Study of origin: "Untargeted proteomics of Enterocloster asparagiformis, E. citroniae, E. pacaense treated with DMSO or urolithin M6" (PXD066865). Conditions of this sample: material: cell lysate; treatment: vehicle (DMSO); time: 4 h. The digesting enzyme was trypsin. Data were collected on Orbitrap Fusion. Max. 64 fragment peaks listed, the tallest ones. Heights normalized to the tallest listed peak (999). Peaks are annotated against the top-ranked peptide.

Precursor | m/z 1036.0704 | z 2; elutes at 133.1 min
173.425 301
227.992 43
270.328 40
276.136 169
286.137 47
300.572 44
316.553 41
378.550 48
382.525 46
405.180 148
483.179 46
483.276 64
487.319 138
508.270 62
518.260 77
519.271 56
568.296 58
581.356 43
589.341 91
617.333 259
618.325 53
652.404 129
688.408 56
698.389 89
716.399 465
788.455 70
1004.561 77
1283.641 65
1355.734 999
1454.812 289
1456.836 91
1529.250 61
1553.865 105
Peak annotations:
487.319 → y5
788.455 → y8
1355.734 → y13
1454.812 → y14
1553.865 → y15
276.136 → b2
405.180 → b3
518.260 → b4
617.333 → b5
716.399 → b6
652.404 → b6-CH4SO
698.389 → b6-H2O
286.137 → int. DGL
568.296 → int. PEIID
Sequence: M(+15.99)KELVVPEIIDSVDGLVAK
P(correct): 0.90
Theoretical neutral mass: 2070.1282 Da
Precursor error: -1.0 ppm
Share of listed intensity explained: 70%
Bond coverage: 7 of 18
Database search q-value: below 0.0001
Source protein: Aldehyde-alcohol dehydrogenase (CLOSTASPAR_00305, C0CTK7)
Location: 9-27
Species: [Clostridium] asparagiforme
Observed mass: 2070.126 Da